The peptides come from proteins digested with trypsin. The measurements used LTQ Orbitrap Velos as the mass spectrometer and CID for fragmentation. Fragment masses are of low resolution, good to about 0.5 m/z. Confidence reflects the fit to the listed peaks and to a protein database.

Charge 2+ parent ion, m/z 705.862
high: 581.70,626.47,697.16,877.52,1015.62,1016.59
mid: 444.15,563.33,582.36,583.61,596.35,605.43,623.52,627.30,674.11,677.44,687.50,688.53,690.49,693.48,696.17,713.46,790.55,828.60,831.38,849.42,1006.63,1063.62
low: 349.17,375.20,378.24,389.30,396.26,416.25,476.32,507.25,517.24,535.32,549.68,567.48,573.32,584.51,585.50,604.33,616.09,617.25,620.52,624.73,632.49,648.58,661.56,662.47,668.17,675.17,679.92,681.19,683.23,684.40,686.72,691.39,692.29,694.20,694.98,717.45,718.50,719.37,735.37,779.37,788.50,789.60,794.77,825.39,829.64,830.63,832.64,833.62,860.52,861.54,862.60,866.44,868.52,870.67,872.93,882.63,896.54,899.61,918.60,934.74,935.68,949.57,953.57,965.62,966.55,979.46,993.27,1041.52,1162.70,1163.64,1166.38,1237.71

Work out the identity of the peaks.
| m/z | ion |
|---|---|
| 476.32 | y(4) |
| 605.43 | y(5) +E |
| 718.50 | y(6) +I |
| 831.38 | y(7) +L |
| 918.60 | y(8) +S |
| 1015.62 | y(9) +P |
| 1162.70 | y(10) +M[+15.9949] |
| 581.70 | y(10) 2+ |
| 396.26 | b(3) +FTM[+15.9949] |
| 693.48 | b(6) +PSL |
| 623.52 | y(11)-H2O 2+ |
| 378.24 | b(3)-H2O |
| 788.50 | b(7)-H2O |
| 697.16 | p-H2O 2+ |
| 1016.59 | y(9) isotope |
| 1163.64 | y(10) isotope |

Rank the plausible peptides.
FTM[+15.9949]PSLIEESIK, 99%

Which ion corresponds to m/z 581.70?
It is y(10) 2+ at m/z 581.70: the last 10 residues (MPSLIEESIK), charge 2+.

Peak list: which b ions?
b3 and b6.